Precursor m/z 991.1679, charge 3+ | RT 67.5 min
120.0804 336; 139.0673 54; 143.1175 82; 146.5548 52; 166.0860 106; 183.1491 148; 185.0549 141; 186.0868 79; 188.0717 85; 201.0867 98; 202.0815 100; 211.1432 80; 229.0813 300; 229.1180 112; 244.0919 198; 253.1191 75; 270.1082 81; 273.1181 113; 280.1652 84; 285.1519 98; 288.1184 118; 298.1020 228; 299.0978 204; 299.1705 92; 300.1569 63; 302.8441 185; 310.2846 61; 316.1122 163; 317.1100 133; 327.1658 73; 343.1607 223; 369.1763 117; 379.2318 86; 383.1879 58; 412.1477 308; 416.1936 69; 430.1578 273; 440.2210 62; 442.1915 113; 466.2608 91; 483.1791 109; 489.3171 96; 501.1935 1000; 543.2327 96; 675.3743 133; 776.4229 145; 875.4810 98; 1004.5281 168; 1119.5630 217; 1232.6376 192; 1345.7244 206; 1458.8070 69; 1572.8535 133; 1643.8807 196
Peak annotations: 186.0868 int(NA), 201.0867 a(2)+, 202.0815 int(SN), 229.0813 b(2)+, 229.1180 int(EV), 244.0919 int(NE), 273.1181 int(SNA), 285.1519 int(NAV), 288.1184 a(3)+, 298.1020 b(3)-H2O+, 299.0978 int(DSN-H2O), 299.1705 int(ANL), 316.1122 b(3)+, 317.1100 int(DSN), 343.1607 int(VNE), 412.1477 b(4)-H2O+, 430.1578 b(4)+, 483.1791 b(5)-H2O+, 489.3171 y(4)+, 501.1935 b(5)+, 675.3743 y(6)+, 776.4229 y(7)+, 875.4810 y(8)+, 1004.5281 y(9)+, 1119.5630 y(10)+, 1232.6376 y(11)+, 1345.7244 y(12)+, 1458.8070 y(13)+, 1572.8535 y(14)+, 1643.8807 y(15)+
Candidate: (ac)-ADSNAVNEVEASVANLLLDEVTGERVSK (prob. 99%)
Mods: acetylation on the N-terminus | Molecular formula: C124H207N35O49 | Monoisotopic mass: 2970.4782 Da | Precursor mass error: +1.2 ppm | Explained intensity: 70% | Bonds covered: 15 of 27 | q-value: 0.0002 | Measured neutral mass: 2970.482 Da | Residues the ladder does not order: A1-D2, V6-V13, G23-E24, R25-K28

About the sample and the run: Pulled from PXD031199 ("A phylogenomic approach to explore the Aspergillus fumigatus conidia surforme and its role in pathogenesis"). Sample details: material: conidial surface peptides (trypsin shaving); medium: potato dextrose agar. Digested with trypsin. Instrument = Q Exactive HF.